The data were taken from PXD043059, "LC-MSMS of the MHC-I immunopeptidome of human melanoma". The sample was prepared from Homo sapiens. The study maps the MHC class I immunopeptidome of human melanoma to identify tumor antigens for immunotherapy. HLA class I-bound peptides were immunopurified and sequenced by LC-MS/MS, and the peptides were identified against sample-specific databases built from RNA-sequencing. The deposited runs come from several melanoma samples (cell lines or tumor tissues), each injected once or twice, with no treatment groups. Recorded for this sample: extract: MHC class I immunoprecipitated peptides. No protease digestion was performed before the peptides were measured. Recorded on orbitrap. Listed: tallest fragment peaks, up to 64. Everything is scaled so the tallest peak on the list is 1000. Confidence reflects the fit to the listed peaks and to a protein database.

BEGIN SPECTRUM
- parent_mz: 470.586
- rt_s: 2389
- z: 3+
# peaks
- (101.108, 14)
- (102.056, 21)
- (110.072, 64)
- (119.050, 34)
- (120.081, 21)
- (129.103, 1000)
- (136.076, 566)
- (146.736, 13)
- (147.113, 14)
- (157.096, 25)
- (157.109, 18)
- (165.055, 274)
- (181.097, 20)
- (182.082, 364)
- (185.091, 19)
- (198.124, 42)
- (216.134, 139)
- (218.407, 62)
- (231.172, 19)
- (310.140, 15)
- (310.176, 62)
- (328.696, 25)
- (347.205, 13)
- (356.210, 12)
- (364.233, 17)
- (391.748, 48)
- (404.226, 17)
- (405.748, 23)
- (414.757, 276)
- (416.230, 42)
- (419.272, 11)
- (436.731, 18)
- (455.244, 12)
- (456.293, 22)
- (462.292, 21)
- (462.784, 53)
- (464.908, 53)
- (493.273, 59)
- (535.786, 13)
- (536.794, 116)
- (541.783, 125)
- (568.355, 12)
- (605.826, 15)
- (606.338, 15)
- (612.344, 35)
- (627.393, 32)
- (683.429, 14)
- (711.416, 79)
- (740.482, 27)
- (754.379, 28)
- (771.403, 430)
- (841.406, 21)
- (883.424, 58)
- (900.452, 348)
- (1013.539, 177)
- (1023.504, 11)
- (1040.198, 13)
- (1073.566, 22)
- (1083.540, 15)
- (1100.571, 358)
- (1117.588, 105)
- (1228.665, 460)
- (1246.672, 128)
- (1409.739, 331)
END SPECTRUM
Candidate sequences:
- RLRTEDELSKY: very high, 99%
Modified residues: none; Monoisotopic mass: 1408.7310 Da; Intensity explained: 49%; Backbone bonds with an ion: 5 of 10; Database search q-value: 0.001; Protein: Coiled-coil domain-containing protein 186 (CCDC186, Q7Z3E2); Residues: 512-522; Observed mass: 1408.736 Da
Ions assigned: 182.082 is y1, 310.176 is y2, 328.696 is b5^2, 900.452 is b7, 1013.539 is b8, 1100.571 is b9, 1228.665 is b10, 754.379 is b6-17, 883.424 is b7-17, 1083.540 is b9-17, 541.783 is b9-18^2, 605.826 is b10-18^2, 464.908 is p-17^3, 1409.739 is p, 198.124 is internal SK-18, 216.134 is internal SK, 101.108 is Imm-K, 102.056 is Imm-E, 136.076 is Imm-Y